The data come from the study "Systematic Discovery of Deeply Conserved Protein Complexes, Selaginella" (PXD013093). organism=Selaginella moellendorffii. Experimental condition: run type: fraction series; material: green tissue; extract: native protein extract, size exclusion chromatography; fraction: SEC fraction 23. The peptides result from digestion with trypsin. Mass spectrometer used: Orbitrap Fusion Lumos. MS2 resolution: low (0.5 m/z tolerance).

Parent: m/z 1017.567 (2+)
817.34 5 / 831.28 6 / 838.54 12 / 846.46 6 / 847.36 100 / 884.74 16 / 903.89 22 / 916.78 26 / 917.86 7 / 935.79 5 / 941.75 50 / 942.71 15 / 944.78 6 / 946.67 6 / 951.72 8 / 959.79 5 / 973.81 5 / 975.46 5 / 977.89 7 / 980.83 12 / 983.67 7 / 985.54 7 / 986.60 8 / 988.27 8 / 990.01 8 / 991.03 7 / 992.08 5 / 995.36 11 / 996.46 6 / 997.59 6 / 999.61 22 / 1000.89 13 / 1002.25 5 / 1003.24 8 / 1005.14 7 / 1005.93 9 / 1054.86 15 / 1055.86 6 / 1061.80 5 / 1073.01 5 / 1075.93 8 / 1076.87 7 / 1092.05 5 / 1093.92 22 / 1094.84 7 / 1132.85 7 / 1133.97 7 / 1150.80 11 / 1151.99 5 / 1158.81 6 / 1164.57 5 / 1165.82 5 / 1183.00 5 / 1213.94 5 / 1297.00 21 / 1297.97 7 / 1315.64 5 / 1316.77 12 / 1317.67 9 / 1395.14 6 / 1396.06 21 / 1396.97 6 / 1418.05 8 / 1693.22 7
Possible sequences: {"DLLPSIVNQLGPDNLANLK": 0.99}
Bonds covered: 8 of 18; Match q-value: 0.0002; Protein's organism: Selaginella moellendorffii; Residues whose order the peaks leave open: D1-L2, P4-I6, P12-K19
Ion assignments: 847.36 [y16++] | 884.74 [y8+] | 903.89 [y17++] | 941.75 [y9+] | 942.71 [y9+ isotope] | 980.83 [b9+] | 1054.86 [y10+] | 1055.86 [y10+ isotope] | 1075.93 [b10-H2O+] | 1093.92 [b10+] | 1094.84 [b10+ isotope] | 1132.85 [b11-H2O+] | 1150.80 [b11+] | 1151.99 [b11+ isotope] | 1183.00 [y11+] | 1297.00 [y12+] | 1297.97 [y12+ isotope] | 1396.06 [y13+] | 1396.97 [y13+ isotope] | 1693.22 [y16+]